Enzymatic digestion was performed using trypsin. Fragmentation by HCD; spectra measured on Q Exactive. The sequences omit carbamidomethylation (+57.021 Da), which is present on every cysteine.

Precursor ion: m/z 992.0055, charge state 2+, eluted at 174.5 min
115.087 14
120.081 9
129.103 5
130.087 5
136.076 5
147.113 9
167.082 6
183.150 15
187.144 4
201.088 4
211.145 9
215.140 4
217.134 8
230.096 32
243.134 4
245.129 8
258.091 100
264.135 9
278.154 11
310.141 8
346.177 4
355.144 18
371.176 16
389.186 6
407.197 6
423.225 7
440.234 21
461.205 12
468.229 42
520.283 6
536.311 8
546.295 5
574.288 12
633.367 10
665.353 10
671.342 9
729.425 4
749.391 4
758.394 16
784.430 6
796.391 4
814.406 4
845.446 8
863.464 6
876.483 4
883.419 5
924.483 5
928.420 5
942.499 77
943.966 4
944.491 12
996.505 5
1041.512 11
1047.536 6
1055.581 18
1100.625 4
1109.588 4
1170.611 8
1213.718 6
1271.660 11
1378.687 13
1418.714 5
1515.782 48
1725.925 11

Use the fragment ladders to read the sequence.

The 2+ precursor ion, m/z 992.0055, has neutral mass 1981.996 Da.

y series from the C-terminal end, starting value H2O + H+ (19.018):
y1 147.113: +128.095 = K
y2 278.154: +131.041 = M
y3 407.197: +129.043 = E
y4 520.283: +113.086 = L/I
y5 633.367: +113.084 = L/I
y7 845.446: +212.079 = a gap, perhaps D + P
y8 942.499: +97.053 = P
y9 1055.581: +113.082 = L/I
y10 1170.611: +115.030 = D
y11 1271.660: +101.049 = T
y13 1515.782: +244.122 = a gap, perhaps F + P, or L/I + M
y15 1725.925: +210.143 = a gap, perhaps L/I + P
From: last y ion; to: whole peptide (MH+); difference: 257.08 = a gap, perhaps C(+57.02) + P

b ladder as read from the N-terminus, with a proton (1.007) as the base:
b2 258.091: +257.084 = a gap, perhaps C(+57.02) + P, or E + Q
b3 355.144: +97.053 = P
b4 468.229: +113.085 = L/I
b(n) 928.420: +460.191 = residues not identified by this step
b(n) 1041.512: +113.092 = L/I

Result: [257.084]PL[244.122]TDLP[212.079]LLEMK, incomplete where a mass is shown. I and L are not distinguished.

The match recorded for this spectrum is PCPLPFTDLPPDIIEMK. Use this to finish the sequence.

The gap of 257.084 is PC(cam), calculated 257.083.
The gap of 244.122 is PF, calculated 244.121.
The gap of 212.079 is PD, calculated 212.080.
Calculated mass 1981.989 Da; observed 1981.996 Da.

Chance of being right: 0.99
Fragment matches:
m/z 258.091: b(2)
m/z 942.499: y(8)
m/z 1515.782: y(13)
m/z 468.229: b(4)
m/z 230.096: a(2)
m/z 440.234: a(4)
m/z 355.144: b(3)
m/z 1055.581: y(9)
m/z 371.176: int CPL
m/z 758.394: y(13)++
m/z 183.150: int PL-CO
m/z 574.288: int PFTDL
m/z 461.205: int PFTD
m/z 278.154: y(2)
m/z 1271.660: y(11)
m/z 1041.512: b(9)
m/z 1725.925: y(15)
m/z 633.367: y(5)
m/z 665.353: int PPDIIE
m/z 211.145: int PL
m/z 671.342: int PLPFTD
m/z 147.113: y(1)
m/z 120.081: imm. F
m/z 245.129: int PF
m/z 217.134: int PF-CO
m/z 845.446: y(7)
m/z 536.311: int PPDII
m/z 1170.611: y(10)
m/z 310.141: int PPD
m/z 423.225: int DLPP
m/z 863.464: y(15)++
m/z 520.283: y(4)
m/z 389.186: y(3)-H2O
m/z 407.197: y(3)
m/z 129.103: y(1)-H2O
m/z 924.483: y(8)-H2O
m/z 130.087: y(1)-NH3
m/z 928.420: b(8)
m/z 346.177: int PFT
m/z 749.391: y(13)-H2O++
m/z 243.134: int IE
m/z 215.140: int IE-CO